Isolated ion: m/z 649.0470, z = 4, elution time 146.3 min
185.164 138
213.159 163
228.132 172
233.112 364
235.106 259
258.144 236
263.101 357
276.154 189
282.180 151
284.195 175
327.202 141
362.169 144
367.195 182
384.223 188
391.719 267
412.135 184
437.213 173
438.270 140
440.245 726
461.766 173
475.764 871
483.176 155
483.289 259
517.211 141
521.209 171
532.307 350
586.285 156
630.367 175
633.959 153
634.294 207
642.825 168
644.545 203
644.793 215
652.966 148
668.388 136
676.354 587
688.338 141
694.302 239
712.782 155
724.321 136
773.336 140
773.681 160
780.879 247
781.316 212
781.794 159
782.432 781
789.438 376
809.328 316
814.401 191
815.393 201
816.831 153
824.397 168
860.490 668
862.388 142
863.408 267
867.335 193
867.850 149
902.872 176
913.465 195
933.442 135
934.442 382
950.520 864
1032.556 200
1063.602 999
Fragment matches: 276.15 is y2, 694.30 is y6, 809.33 is y7, 517.21 is y9^2+, 712.78 is y12^2+, 781.32 is y13^2+, 521.21 is y13^3+, 816.83 is y14^2+, 902.87 is y16^2+, 676.35 is b5, 789.44 is b6, 1032.56 is b9, 642.83 is b11^2+, 780.88 is b13^2+, 824.40 is b14^2+, 633.96 is b16^3+, 652.97 is b17^3+, 773.34 is b20^3+, 258.14 is y2-H2O, 815.39 is b14-H2O^2+, 644.55 is p-H2O^4+, 644.79 is p-NH3^4+, 634.29 is b16^3+ 13C
Peptide: RIWYGIATAHDFESHDGMTEEK
P(correct): 0.99
Modifications: none
Chemical formula: C114H165N31O37S
Explained intensity: 30%
Bonds covered: 12 of 21
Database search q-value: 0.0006
Precursor neutral mass: 2592.159 Da
Residues the ladder does not order: R1-G5, A7-T8, F12-E13, M18-E20, E21-K22

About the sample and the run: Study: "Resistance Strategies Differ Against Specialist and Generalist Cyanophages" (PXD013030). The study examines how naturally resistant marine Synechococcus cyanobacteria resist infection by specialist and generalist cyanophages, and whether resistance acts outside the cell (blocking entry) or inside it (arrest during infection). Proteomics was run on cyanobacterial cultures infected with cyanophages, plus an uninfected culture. Recorded for this sample: organism: Synechococcus; treatment: cyanophage infection. Protein digestion was performed with trypsin. Spectra were acquired by HCD fragmentation; the instrument was Q Exactive.